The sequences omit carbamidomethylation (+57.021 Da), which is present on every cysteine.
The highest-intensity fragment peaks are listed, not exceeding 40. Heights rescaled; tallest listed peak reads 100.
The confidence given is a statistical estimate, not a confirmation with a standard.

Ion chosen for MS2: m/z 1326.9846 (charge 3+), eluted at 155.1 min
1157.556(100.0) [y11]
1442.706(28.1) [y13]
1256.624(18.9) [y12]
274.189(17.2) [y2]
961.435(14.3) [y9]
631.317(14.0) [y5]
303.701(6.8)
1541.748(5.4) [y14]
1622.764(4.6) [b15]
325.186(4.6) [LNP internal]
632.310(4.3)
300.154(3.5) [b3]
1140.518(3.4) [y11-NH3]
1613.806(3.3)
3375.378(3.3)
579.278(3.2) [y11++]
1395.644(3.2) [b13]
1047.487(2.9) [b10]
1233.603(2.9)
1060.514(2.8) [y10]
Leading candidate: GELVFDASDIQGYLNPQVSGYLAVWVPVGASDNQDVR
Confidence: good
Modifications: none | Molecular formula: C178H268N46O58 | Monoisotopic mass: 3977.9436 Da | Share of listed intensity explained: 92% | Protein match: Glucosyltransferase-S (gtfD, P49331) | Neutral mass: 3977.932 Da | Order not shown by the fragments: G1-L3, V4-I10, Q11-Y13, L14-N15, P16-A23, G29-D32, N33-D35, V36-R37

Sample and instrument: Species sampled: Streptococcus mutans serotype C. Conditions of this sample: material: cytoplasmic membrane; medium: Terleckyj defined medium; genotype: srtA deletion. Protein cleavage by trypsin. Spectra from Q Exactive HF.